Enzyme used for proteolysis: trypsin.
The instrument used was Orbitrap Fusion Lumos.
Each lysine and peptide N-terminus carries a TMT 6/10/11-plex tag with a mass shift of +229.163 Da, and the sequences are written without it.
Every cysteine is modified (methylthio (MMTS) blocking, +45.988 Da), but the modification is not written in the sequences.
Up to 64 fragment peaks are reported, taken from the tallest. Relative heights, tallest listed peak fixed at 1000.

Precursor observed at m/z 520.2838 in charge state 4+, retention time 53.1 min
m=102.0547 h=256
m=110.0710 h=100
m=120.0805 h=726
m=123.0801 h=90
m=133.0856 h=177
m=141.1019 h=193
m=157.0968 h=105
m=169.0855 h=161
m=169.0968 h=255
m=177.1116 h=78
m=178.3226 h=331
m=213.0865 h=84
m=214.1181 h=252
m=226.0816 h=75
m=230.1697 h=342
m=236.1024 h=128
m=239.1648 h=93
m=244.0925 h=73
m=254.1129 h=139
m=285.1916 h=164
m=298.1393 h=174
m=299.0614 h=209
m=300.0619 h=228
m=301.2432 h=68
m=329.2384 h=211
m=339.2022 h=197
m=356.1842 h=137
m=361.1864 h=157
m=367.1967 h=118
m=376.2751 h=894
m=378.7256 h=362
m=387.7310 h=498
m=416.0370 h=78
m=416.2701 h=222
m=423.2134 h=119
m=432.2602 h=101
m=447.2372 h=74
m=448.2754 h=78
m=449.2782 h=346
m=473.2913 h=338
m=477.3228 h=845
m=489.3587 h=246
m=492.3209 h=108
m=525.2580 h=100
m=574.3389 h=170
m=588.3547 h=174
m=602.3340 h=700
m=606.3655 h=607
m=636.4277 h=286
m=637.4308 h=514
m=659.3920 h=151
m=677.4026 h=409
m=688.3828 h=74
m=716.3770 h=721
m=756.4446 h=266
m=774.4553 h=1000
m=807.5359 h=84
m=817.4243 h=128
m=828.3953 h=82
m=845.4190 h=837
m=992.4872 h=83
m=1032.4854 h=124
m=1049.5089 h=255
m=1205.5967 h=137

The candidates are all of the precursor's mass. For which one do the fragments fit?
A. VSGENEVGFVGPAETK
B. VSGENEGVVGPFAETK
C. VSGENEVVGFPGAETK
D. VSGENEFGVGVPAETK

D, VSGENEFGVGVPAETK.

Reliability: secure
Ion assignments:
| m/z | ion |
|---|---|
| 376.2751 | y1 |
| 477.3228 | y2 |
| 239.1648 | y2²⁺ |
| 606.3655 | y3 |
| 677.4026 | y4 |
| 339.2022 | y4²⁺ |
| 774.4553 | y5 |
| 387.7310 | y5²⁺ |
| 329.2384 | b1 |
| 416.2701 | b2 |
| 473.2913 | b3 |
| 602.3340 | b4 |
| 716.3770 | b5 |
| 845.4190 | b6 |
| 992.4872 | b7 |
| 1049.5089 | b8 |
| 1205.5967 | b10 |
| 588.3547 | y3-H2O |
| 659.3920 | y4-H2O |
| 756.4446 | y5-H2O |
| 378.7256 | y5-H2O²⁺ |
| 828.3953 | b6-NH3 |
| 1032.4854 | b8-NH3 |
| 301.2432 | a1 |
| 574.3389 | a4 |
| 688.3828 | a5 |
| 817.4243 | a6 |
| 141.1019 | int(PA-CO) |
| 157.0968 | int(GV) |
| 169.0968 | int(PA) |
| 214.1181 | int(GVG) |
| 226.0816 | int(EN-H2O) |
| 244.0925 | int(EN) |
| 298.1393 | int(PAE) |
| 361.1864 | int(FGVG) |
| 102.0547 | imm(E) |
| 120.0805 | imm(F) |
| 230.1697 | intact tag |